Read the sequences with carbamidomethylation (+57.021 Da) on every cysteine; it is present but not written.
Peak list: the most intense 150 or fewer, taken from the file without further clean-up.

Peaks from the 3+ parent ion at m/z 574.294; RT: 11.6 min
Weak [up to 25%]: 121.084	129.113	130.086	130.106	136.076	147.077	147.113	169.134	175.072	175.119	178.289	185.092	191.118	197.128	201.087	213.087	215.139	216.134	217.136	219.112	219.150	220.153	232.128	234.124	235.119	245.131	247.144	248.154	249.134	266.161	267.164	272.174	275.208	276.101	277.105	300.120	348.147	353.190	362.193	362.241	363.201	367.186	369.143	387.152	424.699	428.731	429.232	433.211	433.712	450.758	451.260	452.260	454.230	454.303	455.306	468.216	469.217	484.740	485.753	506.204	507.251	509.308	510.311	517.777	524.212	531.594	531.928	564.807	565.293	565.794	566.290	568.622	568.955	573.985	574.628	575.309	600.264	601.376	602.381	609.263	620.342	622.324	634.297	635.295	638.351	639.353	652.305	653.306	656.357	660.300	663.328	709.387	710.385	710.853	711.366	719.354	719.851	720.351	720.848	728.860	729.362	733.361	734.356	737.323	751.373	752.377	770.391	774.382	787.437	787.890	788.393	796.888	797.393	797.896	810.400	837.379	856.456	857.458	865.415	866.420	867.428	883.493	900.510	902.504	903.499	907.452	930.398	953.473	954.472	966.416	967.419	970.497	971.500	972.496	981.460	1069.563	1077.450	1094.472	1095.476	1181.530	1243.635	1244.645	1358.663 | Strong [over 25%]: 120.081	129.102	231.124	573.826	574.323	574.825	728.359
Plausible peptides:
  KHPDSSVNFAEFSKK	99%
Modifications: none; Chemical formula: C77H117N21O24; Matched intensity: 48%; Backbone bonds with an ion: 13 of 14; Protein's organism: Mus musculus; Order taken from the database: none
Peak annotations: 147.113 [y1] | 275.208 [y2] | 362.241 [y3] | 509.308 [y4] | 638.351 [y5] | 709.387 [y6] | 856.456 [y7] | 428.731 [y7(2+)] | 970.497 [y8] | 485.753 [y8(2+)] | 1069.563 [y9] | 1243.635 [y11] | 622.324 [y11(2+)] | 1358.663 [y12] | 728.359 [y13(2+)] | 796.888 [y14(2+)] | 531.594 [y14(3+)] | 266.161 [b2] | 652.305 [b6] | 751.373 [b7] | 865.415 [b8] | 433.211 [b8(2+)] | 787.890 [b14(2+)] | 129.102 [y1-18] | 130.086 [y1-17] | 620.342 [y5-18] | 953.473 [y8-17] | 719.354 [y13-18(2+)] | 719.851 [y13-17(2+)] | 249.134 [b2-17] | 634.297 [b6-18] | 733.361 [b7-18] | 367.186 [b7-18(2+)] | 424.699 [b8-17(2+)] | 568.622 [precursor-17(3+)] | 147.077 [int. SS-28] | 175.072 [int. SS] | 185.092 [int. PD-28] | 191.118 [int. FA-28] | 201.087 [int. AE] | 213.087 [int. PD] | 216.134 [int. SK] | 219.112 [int. FA] | 235.119 [int. HP] | 300.120 [int. PDS] | 363.201 [int. FSK] | 387.152 [int. PDSS] | 600.264 [int. PDSSVN] | 120.081 [immonium F] | 121.084 [immonium F+i] | 130.106 [y1-18+i] | 267.164 [b2+i] | 429.232 [y7(2+)+i] | 433.712 [b8(2+)+i] | 510.311 [y4+i] | 531.928 [y14(3+)+i] | 568.955 [precursor-17(3+)+i] | 635.295 [b6-18+i] | 639.353 [y5+i] | 653.306 [b6+i] | 710.385 [y6+i] | 720.351 [y13-17(2+)+i] | 720.848 [y13-17(2+)+2i] | 728.860 [y13(2+)+i] | 729.362 [y13(2+)+2i] | 752.377 [b7+i] | 797.393 [y14(2+)+i] | 797.896 [y14(2+)+2i] | 857.458 [y7+i] | 866.420 [b8+i] | 867.428 [b8+2i] | 954.472 [y8-17+i] | 971.500 [y8+i] | 972.496 [y8+2i] | 1244.645 [y11+i]

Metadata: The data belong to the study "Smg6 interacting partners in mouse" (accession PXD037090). Taxonomy: Mus musculus. Enzymatic digestion was performed using trypsin. How were the spectra acquired? On LTQ Orbitrap Elite, using HCD.